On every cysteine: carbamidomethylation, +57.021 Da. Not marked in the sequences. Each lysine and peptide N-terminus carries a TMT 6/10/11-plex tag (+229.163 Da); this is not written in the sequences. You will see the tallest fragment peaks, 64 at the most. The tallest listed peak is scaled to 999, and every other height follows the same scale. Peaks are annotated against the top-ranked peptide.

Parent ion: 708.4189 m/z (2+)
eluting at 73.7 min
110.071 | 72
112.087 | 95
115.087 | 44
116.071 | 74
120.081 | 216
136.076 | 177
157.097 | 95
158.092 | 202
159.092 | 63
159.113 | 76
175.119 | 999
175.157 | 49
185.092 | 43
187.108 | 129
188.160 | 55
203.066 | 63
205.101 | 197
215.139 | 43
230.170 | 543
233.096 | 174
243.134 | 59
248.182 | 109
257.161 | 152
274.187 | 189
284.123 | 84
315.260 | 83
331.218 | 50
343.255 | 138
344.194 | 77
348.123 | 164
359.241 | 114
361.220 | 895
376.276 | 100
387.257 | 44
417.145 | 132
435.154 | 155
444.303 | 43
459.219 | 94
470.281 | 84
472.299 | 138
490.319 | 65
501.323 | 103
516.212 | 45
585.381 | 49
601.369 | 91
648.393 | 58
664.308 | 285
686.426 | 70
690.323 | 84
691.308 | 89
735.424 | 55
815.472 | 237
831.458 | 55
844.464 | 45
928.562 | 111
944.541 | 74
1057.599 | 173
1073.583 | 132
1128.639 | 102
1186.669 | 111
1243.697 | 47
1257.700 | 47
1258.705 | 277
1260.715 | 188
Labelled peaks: 175.119 is y1 | 359.241 is y3 | 601.369 is y5 | 831.458 is y7 | 944.541 is y8 | 1073.583 is y9 | 343.255 is b1 | 472.299 is b2 | 585.381 is b3 | 686.426 is b4 | 815.472 is b5 | 928.562 is b6 | 1057.599 is b7 | 1128.639 is b8 | 158.092 is y1-NH3 | 315.260 is a1 | 444.303 is a2 | 112.087 is imm R-NH3 | 230.170 is cleaved tag
Putative peptide: LELTELEAIR, 99%
Formula: C60[13C]4H111N14[15N]O20
Calculated mass: 1414.8234 Da
Share of listed intensity explained: 39%
Bonds covered: 9 of 9
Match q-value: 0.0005
Neutral mass: 1414.823 Da

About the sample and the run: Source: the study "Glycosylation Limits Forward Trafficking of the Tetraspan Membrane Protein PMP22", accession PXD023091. Sampled organism(s): Homo sapiens. Experimental condition: strain: HEK293; material: cell lysate; treatment: anti-myc co-immunoprecipitation (PMP22 bait); extract: anti-myc immunoprecipitate; method: TMT 6-plex, MudPIT LC-MS/MS. Cleaved with trypsin. These are HCD spectra.